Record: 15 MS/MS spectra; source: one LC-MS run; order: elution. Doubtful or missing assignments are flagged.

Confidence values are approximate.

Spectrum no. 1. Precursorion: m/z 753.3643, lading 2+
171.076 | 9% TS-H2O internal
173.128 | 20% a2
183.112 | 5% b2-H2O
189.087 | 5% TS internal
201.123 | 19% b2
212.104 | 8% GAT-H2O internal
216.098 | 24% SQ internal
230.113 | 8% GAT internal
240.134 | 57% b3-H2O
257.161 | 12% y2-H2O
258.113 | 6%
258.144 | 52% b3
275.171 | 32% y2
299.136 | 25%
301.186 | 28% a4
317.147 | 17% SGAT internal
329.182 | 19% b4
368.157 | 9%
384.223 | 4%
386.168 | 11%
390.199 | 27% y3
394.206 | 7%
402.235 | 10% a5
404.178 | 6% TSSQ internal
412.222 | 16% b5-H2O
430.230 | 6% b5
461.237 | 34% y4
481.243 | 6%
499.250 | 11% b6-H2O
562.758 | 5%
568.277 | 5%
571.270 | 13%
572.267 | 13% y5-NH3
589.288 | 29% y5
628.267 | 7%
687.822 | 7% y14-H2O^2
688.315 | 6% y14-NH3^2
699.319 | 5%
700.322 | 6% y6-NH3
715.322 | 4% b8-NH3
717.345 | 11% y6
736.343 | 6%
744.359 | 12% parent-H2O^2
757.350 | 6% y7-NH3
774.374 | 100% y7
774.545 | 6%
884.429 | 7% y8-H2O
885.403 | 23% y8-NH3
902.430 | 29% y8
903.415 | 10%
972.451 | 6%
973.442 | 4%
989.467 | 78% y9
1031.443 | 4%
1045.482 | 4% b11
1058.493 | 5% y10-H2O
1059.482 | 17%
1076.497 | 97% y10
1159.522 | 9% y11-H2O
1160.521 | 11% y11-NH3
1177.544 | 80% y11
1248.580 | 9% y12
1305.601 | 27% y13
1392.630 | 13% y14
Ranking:
1) LSGATSSQGQQADQK, probability 99%
Modified residues: none
Bonds covered: 13 of 14
Organism: Ramazzottius varieornatus
Order not shown by the fragments: Q14-K15

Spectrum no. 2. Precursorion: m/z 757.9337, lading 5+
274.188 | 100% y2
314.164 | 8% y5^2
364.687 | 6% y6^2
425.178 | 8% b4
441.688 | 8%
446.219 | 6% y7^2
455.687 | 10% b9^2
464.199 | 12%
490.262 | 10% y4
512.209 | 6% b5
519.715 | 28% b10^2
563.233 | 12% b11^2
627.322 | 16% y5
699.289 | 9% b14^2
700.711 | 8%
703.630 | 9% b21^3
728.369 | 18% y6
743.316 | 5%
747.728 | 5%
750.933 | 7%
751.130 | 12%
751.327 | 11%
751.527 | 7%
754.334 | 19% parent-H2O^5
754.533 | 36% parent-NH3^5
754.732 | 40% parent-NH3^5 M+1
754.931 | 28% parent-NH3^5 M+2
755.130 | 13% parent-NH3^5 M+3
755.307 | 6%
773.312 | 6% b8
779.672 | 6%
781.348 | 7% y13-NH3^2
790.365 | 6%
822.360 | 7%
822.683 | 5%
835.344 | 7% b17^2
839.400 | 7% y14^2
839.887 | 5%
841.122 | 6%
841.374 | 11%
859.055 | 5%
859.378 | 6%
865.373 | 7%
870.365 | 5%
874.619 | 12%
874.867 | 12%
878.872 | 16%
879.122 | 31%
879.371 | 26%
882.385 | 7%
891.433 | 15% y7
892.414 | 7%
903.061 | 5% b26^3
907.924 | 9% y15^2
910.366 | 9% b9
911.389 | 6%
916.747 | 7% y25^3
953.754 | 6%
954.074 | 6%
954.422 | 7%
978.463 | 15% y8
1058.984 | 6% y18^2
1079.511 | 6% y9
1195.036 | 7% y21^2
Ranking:
1) ASEHSSSSHQSSGQSGQSSQHVQEQNTSYTHTDVR, probability 99%
Modified residues: none
Bonds covered: 17 of 34
Organism: Ramazzottius varieornatus
Order not shown by the fragments: A1-H4, S12-Q14, S15-Q17, S18-Q20, V22-N26, T32-D33, V34-R35

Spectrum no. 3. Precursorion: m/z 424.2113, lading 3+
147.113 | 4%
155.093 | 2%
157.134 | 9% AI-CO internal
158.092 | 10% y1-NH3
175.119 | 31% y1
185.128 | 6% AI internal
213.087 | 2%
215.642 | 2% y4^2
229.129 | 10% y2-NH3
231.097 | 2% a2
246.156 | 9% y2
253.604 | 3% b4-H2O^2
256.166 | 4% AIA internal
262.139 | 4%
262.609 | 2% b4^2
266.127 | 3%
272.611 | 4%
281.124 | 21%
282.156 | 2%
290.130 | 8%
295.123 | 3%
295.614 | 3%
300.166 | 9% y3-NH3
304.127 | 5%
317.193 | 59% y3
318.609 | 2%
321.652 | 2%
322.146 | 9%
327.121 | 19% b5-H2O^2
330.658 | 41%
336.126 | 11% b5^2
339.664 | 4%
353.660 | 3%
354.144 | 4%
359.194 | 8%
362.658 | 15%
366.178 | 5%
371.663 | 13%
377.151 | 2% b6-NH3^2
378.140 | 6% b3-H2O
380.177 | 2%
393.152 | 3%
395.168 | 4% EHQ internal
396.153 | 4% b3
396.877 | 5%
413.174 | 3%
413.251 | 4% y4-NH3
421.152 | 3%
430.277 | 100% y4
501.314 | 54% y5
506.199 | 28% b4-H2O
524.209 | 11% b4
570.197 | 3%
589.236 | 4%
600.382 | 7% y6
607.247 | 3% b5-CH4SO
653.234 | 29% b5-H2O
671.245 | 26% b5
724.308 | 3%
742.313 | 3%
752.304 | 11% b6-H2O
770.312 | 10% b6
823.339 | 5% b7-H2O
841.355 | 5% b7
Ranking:
1) EEHQM(+15.99)VAIAAR, probability 99%
Modified residues: oxidation on M5
Bonds covered: 8 of 10
Organism: Ramazzottius varieornatus
Order not shown by the fragments: E1-H3

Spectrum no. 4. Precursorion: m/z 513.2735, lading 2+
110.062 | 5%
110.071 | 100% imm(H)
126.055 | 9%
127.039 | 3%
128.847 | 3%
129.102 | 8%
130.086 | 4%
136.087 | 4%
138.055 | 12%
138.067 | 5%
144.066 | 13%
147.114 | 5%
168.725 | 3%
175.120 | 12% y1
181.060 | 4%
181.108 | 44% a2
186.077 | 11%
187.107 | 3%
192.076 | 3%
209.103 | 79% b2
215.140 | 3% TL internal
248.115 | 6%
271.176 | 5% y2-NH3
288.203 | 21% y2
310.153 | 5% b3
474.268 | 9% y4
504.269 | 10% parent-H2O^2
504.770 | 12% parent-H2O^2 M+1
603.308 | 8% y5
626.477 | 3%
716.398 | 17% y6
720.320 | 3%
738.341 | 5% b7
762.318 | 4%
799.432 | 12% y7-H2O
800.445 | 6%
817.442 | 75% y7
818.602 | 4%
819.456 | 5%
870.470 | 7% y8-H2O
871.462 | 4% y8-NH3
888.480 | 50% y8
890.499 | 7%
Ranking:
1) HATLEGEIR, probability 99%
Modified residues: none
Bonds covered: 7 of 8
Organism: Ramazzottius varieornatus
Order not shown by the fragments: G6-E7

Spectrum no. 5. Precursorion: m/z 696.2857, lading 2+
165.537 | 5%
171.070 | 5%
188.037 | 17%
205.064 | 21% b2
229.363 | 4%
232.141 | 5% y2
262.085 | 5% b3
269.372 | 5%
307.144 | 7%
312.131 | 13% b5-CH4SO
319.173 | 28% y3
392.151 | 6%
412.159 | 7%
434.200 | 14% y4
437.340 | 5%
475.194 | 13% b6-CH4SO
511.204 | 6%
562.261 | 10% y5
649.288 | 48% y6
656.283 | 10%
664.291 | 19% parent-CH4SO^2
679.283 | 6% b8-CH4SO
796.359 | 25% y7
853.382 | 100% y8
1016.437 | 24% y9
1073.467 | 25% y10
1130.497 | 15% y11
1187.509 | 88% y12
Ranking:
1) GM(+15.99)GGGYGFSQDSGR, probability 99%
Modified residues: oxidation on M2
Bonds covered: 11 of 13
Organism: Ramazzottius varieornatus
Order not shown by the fragments: G1-M2, G13-R14

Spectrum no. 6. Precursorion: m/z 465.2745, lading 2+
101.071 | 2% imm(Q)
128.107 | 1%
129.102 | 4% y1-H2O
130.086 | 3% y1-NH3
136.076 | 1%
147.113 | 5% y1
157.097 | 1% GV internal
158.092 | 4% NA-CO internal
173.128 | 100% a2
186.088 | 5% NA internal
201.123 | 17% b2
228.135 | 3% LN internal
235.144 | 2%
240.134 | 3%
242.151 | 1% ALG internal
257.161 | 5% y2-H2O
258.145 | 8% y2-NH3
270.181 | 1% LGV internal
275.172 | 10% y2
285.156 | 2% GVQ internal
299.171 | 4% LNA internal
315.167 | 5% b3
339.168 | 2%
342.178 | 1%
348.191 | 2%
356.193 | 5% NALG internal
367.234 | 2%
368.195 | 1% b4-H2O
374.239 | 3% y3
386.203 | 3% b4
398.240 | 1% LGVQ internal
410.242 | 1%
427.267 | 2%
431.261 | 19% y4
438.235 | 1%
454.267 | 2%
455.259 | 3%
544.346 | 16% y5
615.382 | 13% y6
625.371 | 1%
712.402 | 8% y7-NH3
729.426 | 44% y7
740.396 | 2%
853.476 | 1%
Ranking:
1) SLNALGVQK, probability 99%
Modified residues: none
Bonds covered: 7 of 8
Organism: Ramazzottius varieornatus
Order not shown by the fragments: S1-L2

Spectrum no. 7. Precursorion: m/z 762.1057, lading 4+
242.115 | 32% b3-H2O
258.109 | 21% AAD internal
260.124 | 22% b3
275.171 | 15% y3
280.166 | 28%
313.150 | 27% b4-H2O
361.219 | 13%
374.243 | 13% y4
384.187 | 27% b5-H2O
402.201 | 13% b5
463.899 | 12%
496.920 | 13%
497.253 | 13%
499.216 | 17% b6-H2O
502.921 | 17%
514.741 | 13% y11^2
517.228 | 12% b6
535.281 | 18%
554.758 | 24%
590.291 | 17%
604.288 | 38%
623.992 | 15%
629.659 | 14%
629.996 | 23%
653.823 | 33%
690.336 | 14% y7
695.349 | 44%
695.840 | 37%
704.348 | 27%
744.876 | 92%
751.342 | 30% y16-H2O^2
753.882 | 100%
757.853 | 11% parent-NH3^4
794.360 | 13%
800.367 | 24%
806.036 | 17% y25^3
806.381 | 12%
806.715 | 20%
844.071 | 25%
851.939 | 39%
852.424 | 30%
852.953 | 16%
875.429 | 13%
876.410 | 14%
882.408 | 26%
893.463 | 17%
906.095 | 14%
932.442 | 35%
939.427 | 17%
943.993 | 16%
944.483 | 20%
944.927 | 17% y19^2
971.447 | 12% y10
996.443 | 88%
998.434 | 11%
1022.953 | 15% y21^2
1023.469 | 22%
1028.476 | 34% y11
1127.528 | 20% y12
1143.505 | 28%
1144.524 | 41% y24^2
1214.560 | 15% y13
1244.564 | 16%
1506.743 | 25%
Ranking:
1) TGTAADLQGSVGVHTMM(+15.99)GTSVGGSHNSDVAGK, probability 45%
2) TGTAADLQGSVGVHTM(+15.99)MGTSVGGSHNSDVAGK, probability 45%
Organism: Ramazzottius varieornatus

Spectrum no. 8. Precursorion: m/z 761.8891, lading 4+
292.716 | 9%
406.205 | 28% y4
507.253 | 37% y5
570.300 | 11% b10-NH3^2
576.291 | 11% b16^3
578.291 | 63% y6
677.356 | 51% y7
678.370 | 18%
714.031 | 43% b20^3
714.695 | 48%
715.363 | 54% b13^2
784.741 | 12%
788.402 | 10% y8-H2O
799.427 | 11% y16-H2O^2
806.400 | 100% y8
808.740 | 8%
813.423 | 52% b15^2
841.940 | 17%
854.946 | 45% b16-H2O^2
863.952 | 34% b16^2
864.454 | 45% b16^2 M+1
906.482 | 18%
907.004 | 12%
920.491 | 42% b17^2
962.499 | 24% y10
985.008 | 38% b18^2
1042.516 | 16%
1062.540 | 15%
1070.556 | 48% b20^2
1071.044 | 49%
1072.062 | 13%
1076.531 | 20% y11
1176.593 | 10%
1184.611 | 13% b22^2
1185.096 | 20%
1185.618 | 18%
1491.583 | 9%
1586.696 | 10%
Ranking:
1) FNGREVPIRSDSAPVTLENGVEVATGSSR, probability 90%
Modified residues: none
Bonds covered: 12 of 28
Organism: Ramazzottius varieornatus
Order not shown by the fragments: F1-A13, P14-V15, G26-R29

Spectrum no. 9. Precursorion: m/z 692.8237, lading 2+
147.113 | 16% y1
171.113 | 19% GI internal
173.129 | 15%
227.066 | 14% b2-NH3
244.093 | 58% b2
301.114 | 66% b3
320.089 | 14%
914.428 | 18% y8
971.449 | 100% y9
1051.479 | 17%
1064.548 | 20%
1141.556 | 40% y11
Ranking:
1) DQGIGGAYEAEFK, probability 90%
Modified residues: none
Bonds covered: 5 of 12
Organism: Ramazzottius varieornatus
Order not shown by the fragments: D1-Q2, G6-F12

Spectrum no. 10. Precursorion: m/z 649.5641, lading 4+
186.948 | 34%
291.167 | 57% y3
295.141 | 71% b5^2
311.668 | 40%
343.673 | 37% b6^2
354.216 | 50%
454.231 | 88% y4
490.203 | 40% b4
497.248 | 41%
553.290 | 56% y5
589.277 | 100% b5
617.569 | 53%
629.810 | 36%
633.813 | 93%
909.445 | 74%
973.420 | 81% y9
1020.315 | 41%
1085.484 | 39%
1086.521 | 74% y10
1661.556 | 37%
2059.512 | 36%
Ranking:
1) M(+15.99)ADRVPLNSVSHWLDASM(+15.99)VYGSK, probability 90%
Modified residues: oxidation on M1 and oxidation on M18
Bonds covered: 8 of 22
Organism: Ramazzottius varieornatus
Order not shown by the fragments: M1-R4, L7-W13, D15-M18, G21-K23

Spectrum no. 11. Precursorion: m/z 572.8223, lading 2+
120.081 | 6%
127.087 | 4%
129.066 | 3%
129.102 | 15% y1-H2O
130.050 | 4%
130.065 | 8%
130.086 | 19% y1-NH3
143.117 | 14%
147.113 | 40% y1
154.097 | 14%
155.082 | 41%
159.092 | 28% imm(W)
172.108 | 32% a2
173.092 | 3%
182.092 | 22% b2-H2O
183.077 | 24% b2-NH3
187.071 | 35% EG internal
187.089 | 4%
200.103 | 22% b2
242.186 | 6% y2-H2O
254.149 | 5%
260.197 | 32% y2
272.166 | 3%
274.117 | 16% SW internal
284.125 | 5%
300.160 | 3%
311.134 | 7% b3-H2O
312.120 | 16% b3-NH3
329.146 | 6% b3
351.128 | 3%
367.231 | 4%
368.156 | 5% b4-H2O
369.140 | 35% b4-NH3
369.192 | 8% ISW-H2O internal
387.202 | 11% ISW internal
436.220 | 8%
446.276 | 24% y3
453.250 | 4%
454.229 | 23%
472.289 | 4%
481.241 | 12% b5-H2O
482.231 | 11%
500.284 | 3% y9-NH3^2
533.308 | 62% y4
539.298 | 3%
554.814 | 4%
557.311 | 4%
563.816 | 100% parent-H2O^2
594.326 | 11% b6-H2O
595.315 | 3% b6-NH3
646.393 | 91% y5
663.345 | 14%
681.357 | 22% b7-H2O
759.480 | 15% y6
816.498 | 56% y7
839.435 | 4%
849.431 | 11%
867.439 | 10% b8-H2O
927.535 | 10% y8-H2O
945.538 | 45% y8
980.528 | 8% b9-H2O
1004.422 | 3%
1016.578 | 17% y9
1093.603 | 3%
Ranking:
1) QAEGIISWLK, probability 99%
Modified residues: none
Bonds covered: 9 of 9
Organism: Ramazzottius varieornatus
Order not shown by the fragments: none

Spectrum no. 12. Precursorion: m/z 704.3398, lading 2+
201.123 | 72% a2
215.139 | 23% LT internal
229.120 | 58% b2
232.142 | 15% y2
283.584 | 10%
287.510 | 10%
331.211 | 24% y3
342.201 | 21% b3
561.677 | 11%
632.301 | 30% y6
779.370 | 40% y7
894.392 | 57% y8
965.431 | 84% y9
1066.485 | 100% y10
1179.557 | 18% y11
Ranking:
1) DLLTADFGEDVGR, probability 99%
Modified residues: none
Bonds covered: 8 of 12
Organism: Ramazzottius varieornatus
Order not shown by the fragments: D1-L2, G8-D10, G12-R13

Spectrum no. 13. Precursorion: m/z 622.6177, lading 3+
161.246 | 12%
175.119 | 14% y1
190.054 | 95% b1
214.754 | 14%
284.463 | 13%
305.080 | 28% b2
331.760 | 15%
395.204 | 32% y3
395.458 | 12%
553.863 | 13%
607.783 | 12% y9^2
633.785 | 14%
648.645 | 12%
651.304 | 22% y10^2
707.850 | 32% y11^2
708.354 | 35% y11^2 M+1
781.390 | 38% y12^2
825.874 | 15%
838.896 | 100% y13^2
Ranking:
1) (+42.01)-M(+15.99)DFLSREEYEIGYR, probability 99%
Modified residues: acetylation on the N-terminus and oxidation on M1
Bonds covered: 7 of 13
Organism: Ramazzottius varieornatus
Order not shown by the fragments: R6-I11, G12-Y13

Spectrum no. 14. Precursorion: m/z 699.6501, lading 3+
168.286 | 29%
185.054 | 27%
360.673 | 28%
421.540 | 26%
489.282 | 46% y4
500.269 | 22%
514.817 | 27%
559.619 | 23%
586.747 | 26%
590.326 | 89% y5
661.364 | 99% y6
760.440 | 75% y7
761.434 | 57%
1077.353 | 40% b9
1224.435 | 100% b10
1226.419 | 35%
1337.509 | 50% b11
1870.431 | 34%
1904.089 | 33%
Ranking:
1) DDDSNFHMDFIVATSNLR, probability 90%
Modified residues: none
Bonds covered: 6 of 17
Order not shown by the fragments: D1-D9, S15-R18

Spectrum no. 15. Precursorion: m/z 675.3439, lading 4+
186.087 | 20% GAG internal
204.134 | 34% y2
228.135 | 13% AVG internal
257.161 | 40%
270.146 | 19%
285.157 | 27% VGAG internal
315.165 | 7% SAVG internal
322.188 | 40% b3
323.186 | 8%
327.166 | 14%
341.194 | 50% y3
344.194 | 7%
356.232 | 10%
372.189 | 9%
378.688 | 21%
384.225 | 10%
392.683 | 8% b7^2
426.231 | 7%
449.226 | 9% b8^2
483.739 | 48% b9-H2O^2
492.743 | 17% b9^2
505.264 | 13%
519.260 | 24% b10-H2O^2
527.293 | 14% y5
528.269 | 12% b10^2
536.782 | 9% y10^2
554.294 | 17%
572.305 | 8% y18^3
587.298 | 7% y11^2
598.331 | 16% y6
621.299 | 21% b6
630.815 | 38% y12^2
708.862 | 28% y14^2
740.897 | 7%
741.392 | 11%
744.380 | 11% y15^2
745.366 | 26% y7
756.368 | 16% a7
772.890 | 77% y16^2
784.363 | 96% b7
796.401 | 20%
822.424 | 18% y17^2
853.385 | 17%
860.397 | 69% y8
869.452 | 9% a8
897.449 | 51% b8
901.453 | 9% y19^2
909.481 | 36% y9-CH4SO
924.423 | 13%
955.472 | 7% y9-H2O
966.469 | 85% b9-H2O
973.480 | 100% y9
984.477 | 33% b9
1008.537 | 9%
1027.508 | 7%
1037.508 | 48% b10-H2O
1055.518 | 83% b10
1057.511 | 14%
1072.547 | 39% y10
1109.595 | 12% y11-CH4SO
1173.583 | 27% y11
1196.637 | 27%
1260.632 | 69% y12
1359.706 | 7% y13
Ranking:
1) ALHPSDYLSAVGAGVSTVIDM(+15.99)ASVHGK, probability 99%
Modified residues: oxidation on M21
Bonds covered: 20 of 26
Organism: Ramazzottius varieornatus
Order not shown by the fragments: A1-H3, P4-D6, S23-V24, G26-K27

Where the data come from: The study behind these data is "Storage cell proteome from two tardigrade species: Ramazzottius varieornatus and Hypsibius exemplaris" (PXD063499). The study's record names Ramazzottius varieornatus and Hypsibius exemplaris. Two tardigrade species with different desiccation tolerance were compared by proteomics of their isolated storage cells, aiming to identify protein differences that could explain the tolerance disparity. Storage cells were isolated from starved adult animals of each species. Sample details: material: storage cells; treatment: starved 48 h. Cleaved with trypsin. Instrument: Orbitrap Exploris 480 (fragmentation by HCD).